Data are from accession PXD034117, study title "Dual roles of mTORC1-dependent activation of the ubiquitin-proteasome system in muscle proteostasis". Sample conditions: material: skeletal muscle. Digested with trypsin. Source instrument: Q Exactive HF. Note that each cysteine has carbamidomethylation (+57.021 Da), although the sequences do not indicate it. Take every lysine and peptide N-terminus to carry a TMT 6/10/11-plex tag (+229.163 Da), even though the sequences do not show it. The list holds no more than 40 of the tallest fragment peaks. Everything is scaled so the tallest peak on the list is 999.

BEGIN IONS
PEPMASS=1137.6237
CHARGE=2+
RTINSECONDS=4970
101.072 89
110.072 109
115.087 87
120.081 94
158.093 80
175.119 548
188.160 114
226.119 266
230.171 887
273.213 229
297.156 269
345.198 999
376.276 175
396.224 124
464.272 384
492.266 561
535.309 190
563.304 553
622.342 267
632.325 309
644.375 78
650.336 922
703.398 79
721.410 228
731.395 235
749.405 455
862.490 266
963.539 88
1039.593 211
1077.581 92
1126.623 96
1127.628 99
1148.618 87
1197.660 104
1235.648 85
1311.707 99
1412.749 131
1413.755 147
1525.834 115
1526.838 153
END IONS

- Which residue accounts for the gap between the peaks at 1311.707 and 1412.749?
  Gap of 101.042 observed, consistent with residue mass 101.048 for threonine (T).

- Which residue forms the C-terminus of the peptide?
  The residue is arginine (R).

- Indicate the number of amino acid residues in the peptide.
  Residue count: 19.

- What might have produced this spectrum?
  DFASVLTNASPQAVNLLER
ID confidence: 0.99

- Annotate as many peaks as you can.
  345.198 [b1], 650.336 [b4], 230.171 [intact tag], 492.266 [b2], 563.304 [b3], 175.119 [y1], 749.405 [b5], 464.272 [a2], 632.325 [b4-H2O], 297.156 [internal PQA], 622.342 [a4], 862.490 [b6], 226.119 [internal PQ], 731.395 [b5-H2O], 721.410 [a5], 1039.593 [y9], 535.309 [a3], 1526.838 [y14 M+1], 1413.755 [y13 M+1], 1412.749 [y13], 396.224 [internal PQAV], 1525.834 [y14], 1197.660 [y11], 1127.628 [y10 M+1], 1311.707 [y12], 1126.623 [y10], 120.081 [imm F], 1077.581 [b8], 101.072 [imm Q], 963.539 [b7], 1148.618 [b9], 1235.648 [b10], 158.093 [y1-NH3], 644.375 [y5]

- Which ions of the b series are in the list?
  b1, b2, b3, b4, b5, b6, b7, b8, b9 and b10.

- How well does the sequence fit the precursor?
  The m/z calculates to 1137.6182, so the error is +4.8 ppm.

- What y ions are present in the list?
  y1, y5, y9, y10, y11, y12, y13 and y14.